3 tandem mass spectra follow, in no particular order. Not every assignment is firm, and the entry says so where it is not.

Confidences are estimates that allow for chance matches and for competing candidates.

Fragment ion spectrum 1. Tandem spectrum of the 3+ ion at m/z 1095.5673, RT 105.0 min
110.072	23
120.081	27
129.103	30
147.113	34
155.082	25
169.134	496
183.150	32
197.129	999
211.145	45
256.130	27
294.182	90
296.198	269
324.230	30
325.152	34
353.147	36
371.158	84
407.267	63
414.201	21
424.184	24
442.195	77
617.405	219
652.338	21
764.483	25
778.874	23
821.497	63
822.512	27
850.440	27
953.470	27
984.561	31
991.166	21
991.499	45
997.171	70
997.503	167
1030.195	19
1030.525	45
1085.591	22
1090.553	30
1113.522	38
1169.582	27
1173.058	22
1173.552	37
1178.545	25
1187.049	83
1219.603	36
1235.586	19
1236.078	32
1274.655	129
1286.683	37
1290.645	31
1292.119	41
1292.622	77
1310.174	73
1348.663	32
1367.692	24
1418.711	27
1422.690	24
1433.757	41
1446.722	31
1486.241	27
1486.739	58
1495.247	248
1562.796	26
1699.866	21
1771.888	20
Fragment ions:
m/z 147.11: y1
m/z 294.18: y2
m/z 407.27: y3
m/z 617.41: y5
m/z 821.50: y7
m/z 984.56: y8
m/z 1286.68: y11
m/z 1433.76: y12
m/z 1562.80: y13
m/z 1699.87: y14
m/z 850.44: y14 2+
m/z 1169.58: y20 2+
m/z 1274.66: y22 2+
m/z 1310.17: y23 2+
m/z 1367.69: y24 2+
m/z 1446.72: y26 2+
m/z 1495.25: y27 2+
m/z 997.17: y27 3+
m/z 1030.20: y28 3+
m/z 197.13: b2
m/z 296.20: b3
m/z 129.10: y1-H2O
m/z 1486.24: y27-H2O 2+
m/z 1486.74: y27-NH3 2+
m/z 169.13: a2
m/z 155.08: PG internal
m/z 183.15: PI-CO internal
m/z 211.15: PI internal
m/z 256.13: PGT internal
m/z 324.23: PII internal
m/z 371.16: PGTD internal
m/z 442.20: PGTDA internal
m/z 110.07: imm. H
m/z 120.08: imm. F
m/z 997.50: y27 3+ iso1
m/z 1030.53: y28 3+ iso1
Peptide call: PVVPGTDAPITSLHEAHEFSNTYGFPIIFK (high)
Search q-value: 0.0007
Termini: one end was not made by the enzyme
Order not fixed by the main ion series: P1-V2, G5-T6, P9-I10, T11-A16, S20-T22, G24-F25, P26-I27

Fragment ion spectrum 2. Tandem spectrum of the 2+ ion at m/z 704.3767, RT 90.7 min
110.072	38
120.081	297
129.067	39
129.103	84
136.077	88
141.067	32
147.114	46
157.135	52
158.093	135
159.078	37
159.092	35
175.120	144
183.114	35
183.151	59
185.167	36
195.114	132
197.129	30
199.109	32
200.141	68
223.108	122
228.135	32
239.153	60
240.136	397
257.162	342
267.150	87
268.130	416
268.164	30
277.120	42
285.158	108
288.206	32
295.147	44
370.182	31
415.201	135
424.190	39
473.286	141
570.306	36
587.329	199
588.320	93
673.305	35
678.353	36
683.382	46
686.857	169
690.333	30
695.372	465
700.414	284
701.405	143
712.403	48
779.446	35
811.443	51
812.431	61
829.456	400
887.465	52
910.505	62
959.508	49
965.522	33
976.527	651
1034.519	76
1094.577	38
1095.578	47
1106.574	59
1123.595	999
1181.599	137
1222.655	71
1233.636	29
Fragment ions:
m/z 175.12: y1
m/z 288.21: y2
m/z 473.29: y4
m/z 587.33: y5
m/z 700.41: y6
m/z 829.46: y7
m/z 976.53: y8
m/z 1123.60: y9
m/z 1222.66: y10
m/z 285.16: b2
m/z 1233.64: b10
m/z 570.31: y5-NH3
m/z 683.38: y6-NH3
m/z 811.44: y7-H2O
m/z 812.43: y7-NH3
m/z 959.51: y8-NH3
m/z 1106.57: y9-NH3
m/z 267.15: b2-H2O
m/z 268.13: b2-NH3
m/z 415.20: b3-NH3
m/z 690.33: b5-H2O
m/z 158.09: a1
m/z 257.16: a2
m/z 695.37: precursor-H2O 2+
m/z 200.14: LN-CO internal
m/z 228.14: LN internal
m/z 277.12: FE internal
m/z 295.15: FF internal
m/z 424.19: FFE internal
m/z 120.08: imm. F
Peptide call: (+57.02)-QVFFELNGQLR (low)

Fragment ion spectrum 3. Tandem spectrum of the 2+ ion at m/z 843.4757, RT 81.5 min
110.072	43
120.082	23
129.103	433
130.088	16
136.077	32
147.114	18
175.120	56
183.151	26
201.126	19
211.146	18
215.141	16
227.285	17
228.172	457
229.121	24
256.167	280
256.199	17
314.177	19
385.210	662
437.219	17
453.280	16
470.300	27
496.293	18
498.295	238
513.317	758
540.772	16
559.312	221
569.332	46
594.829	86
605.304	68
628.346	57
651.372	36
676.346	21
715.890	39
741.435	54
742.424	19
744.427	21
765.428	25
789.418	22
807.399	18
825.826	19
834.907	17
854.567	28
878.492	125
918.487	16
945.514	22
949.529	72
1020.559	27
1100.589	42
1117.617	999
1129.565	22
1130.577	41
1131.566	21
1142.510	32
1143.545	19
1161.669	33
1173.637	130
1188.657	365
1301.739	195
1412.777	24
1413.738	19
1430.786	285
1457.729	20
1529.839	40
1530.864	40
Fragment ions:
m/z 175.12: y1
m/z 513.32: y4
m/z 628.35: y5
m/z 741.44: y6
m/z 878.49: y7
m/z 949.53: y8
m/z 1020.56: y9
m/z 1117.62: y10
m/z 559.31: y10 2+
m/z 1188.66: y11
m/z 594.83: y11 2+
m/z 1301.74: y12
m/z 651.37: y12 2+
m/z 1430.79: y13
m/z 715.89: y13 2+
m/z 1529.84: y14
m/z 765.43: y14 2+
m/z 256.17: b2
m/z 385.21: b3
m/z 498.30: b4
m/z 569.33: b5
m/z 945.51: b9
m/z 1173.64: b11
m/z 496.29: y4-NH3
m/z 1100.59: y10-NH3
m/z 1412.78: y13-H2O
m/z 1413.74: y13-NH3
m/z 129.10: a1
m/z 228.17: a2
m/z 470.30: a4
m/z 201.13: VE-CO internal
m/z 229.12: VE internal
m/z 437.22: AHLD internal
m/z 605.30: PAAHLD internal
m/z 110.07: imm. H
Peptide call: (+57.02)-VVEIAPAAHLDPQLR (medium)

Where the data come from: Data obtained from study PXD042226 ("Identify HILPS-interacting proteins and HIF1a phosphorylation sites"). This one is from Homo sapiens. The proteins had been digested by trypsin. Tandem mass spectra were obtained on Q Exactive by means of HCD fragmentation.